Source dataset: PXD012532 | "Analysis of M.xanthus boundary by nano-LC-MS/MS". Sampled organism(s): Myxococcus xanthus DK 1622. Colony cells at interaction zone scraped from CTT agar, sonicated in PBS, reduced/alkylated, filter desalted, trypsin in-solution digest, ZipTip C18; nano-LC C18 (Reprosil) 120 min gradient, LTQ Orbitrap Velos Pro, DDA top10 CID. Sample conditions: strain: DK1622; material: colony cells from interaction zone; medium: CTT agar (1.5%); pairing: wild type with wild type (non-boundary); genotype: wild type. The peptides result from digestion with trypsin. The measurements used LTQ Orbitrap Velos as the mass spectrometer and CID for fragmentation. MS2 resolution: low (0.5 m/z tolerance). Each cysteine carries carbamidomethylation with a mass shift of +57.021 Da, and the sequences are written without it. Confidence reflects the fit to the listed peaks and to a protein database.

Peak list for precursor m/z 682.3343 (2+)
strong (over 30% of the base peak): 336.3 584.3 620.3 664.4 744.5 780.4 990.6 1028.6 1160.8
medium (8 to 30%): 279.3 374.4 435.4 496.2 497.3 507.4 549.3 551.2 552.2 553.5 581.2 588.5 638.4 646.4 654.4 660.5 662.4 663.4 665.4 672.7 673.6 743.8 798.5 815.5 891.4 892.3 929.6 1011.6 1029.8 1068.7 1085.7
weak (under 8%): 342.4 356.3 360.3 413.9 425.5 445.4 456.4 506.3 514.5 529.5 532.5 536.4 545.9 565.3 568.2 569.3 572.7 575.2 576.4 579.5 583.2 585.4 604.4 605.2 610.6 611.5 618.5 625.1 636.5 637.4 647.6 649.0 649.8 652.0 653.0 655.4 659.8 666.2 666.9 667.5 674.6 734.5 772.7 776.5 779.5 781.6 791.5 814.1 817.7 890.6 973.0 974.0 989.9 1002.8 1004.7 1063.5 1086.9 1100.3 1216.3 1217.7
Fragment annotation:
ion	m/z
y6	584.3
b6	780.4
y7	744.5
b10	1160.8
b8	990.6
b5	620.3
p-H2O^2	673.6
y8	891.4
y4	374.4
b3	342.4
b11	1217.7
b6+i	781.6
y6+i	585.4
a4	445.4
y4-H2O	356.3
Match: IIDMFCPIGLGQ, probability 0.90
PTMs: only the fixed ones
Elemental formula: C61H98N14O17S2
Calculated mass: 1362.6676 Da
Mass error: -9.9 ppm
Matched intensity: 35%
Bond coverage: 7 of 11
Protein's organism: Myxococcus xanthus
Observed mass: 1362.654 Da
Stretches of unproven order: I1-D3, P7-I8, G9-L10